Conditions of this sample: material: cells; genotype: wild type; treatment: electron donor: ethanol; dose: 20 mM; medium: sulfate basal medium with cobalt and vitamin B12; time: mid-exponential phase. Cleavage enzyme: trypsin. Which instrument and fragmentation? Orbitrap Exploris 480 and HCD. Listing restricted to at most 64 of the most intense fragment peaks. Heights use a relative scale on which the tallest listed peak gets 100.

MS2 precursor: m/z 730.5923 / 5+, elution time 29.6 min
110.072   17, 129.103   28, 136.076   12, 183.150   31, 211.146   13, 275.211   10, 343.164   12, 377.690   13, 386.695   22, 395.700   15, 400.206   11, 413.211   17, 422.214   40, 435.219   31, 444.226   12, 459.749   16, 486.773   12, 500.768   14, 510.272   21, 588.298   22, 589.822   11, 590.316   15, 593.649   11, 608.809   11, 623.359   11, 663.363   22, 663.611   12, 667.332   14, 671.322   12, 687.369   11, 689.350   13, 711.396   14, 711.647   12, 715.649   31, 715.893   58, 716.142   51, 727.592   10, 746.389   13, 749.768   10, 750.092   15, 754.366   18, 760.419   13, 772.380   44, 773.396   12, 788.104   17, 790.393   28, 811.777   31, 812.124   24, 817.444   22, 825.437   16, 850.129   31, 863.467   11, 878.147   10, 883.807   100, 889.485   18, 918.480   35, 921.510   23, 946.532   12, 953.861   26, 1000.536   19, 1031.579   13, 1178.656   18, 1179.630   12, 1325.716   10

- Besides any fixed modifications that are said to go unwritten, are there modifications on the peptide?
  No modification to report.

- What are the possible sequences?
  AEHHLTTPITDADVEKLKTGDVVFITGHIYTAR
Chance of being right: 99%
Not ruled out: none

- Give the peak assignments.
  883.81 = y(24)³⁺, 772.38 = b(7)-H2O, 918.48 = y(8), 183.15 = int(PI-CO), 435.22 = b(8)-H2O²⁺, 850.13 = y(23)³⁺, 811.78 = y(22)³⁺, 790.39 = b(7), 953.86 = y(26)³⁺, 921.51 = y(25)³⁺, 817.44 = y(7), 588.30 = b(5), 386.70 = b(7)-H2O²⁺, 510.27 = y(4), 1000.54 = b(9), 889.49 = y(16)²⁺, 1178.66 = y(10), 110.07 = imm. H, 788.10 = y(21)³⁺, 459.75 = y(8)²⁺, 825.44 = y(15)²⁺, 395.70 = b(7)²⁺, 500.77 = b(9)²⁺, 211.15 = int(PI), 689.35 = b(6), 760.42 = y(6), 1031.58 = y(9), 444.23 = b(8)²⁺, 671.32 = b(6)-H2O, 136.08 = imm. Y, 608.81 = b(11)²⁺, 589.82 = y(10)²⁺, 623.36 = y(5), 749.77 = y(20)³⁺